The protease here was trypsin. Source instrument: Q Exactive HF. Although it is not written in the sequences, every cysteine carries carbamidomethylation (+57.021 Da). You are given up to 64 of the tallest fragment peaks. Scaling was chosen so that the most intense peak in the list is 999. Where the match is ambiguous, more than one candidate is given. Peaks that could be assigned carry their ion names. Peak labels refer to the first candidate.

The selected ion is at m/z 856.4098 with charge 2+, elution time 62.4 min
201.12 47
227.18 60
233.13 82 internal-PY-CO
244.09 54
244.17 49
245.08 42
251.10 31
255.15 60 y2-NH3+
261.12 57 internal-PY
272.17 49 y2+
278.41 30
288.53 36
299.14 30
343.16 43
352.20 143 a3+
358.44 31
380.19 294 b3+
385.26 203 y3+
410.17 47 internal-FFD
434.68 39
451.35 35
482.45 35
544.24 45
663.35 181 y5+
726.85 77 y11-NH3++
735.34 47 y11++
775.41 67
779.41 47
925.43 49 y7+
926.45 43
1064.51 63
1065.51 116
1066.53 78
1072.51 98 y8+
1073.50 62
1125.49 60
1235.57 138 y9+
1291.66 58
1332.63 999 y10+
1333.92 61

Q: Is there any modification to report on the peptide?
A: Yes. To report: acetylation on the N-terminus.

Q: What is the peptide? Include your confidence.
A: [Acetyl]-SLHPYFFDYDLPR (confident, 99%)